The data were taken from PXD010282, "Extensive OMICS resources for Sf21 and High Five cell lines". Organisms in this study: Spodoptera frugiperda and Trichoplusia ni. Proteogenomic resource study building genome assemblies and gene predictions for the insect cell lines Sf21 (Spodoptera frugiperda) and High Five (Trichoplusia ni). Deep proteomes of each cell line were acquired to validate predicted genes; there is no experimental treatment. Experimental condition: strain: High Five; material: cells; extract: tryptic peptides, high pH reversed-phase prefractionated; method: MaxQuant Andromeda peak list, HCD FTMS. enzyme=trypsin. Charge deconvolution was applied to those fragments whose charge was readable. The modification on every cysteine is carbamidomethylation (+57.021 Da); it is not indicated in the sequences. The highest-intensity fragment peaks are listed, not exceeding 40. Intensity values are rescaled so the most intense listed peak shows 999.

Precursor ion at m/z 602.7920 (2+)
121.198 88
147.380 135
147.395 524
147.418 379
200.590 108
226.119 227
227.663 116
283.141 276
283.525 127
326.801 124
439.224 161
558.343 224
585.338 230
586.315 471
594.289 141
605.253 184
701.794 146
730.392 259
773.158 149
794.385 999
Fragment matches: b3 at 283.141, prec-NH3^2 at 594.289, y6-CH4SO at 730.392, y6 at 794.385
Best hit: QGPQPFM(+15.99)QQK, probability 60%
Precursor neutral mass: 1203.569 Da